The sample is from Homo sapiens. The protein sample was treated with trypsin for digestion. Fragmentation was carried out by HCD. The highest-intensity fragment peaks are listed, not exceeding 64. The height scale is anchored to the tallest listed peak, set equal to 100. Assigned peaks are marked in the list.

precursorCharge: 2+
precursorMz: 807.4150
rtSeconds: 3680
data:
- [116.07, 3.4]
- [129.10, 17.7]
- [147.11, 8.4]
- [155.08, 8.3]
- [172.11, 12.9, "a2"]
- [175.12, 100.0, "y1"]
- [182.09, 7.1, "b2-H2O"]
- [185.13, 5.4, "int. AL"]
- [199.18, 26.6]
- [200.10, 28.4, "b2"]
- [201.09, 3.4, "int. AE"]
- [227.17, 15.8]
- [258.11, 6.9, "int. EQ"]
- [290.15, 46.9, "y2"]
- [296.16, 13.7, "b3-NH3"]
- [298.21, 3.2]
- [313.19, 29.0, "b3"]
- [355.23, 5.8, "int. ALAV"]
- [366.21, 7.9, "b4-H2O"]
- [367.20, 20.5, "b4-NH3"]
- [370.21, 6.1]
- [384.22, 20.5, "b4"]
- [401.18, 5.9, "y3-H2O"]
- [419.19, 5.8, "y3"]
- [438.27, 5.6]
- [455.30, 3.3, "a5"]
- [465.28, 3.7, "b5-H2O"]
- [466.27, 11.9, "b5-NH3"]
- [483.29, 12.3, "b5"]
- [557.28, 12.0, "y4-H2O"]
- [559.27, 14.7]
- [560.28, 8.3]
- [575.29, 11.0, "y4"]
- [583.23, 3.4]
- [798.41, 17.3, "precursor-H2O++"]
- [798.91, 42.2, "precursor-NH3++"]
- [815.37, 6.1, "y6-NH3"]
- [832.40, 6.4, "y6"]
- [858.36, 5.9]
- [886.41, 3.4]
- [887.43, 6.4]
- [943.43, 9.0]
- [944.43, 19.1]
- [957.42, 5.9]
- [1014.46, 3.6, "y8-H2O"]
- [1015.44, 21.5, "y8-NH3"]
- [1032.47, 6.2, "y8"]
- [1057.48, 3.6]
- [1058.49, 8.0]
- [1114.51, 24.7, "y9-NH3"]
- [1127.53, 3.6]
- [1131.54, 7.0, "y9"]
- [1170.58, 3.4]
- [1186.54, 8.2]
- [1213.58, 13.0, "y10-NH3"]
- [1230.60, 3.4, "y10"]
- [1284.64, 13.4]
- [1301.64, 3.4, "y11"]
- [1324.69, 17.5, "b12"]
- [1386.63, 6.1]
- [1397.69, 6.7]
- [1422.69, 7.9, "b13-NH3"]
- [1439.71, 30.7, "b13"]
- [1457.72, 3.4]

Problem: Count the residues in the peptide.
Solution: A total of 14 residues.

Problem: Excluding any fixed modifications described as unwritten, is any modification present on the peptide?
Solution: No, none.

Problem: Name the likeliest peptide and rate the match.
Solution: QALAVVAEQEREDR
Match probability: 99%

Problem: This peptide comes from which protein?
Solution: Tumor necrosis factor alpha-induced protein 2 (TNFAIP2, Q03169), residues 153 to 166.

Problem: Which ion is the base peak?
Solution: The identity of the m/z 175.12 peak is y1: the last residue (R), charge 1+.

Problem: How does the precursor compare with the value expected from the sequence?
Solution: Referenced to the computed m/z of 807.4157, the error is -0.9 ppm.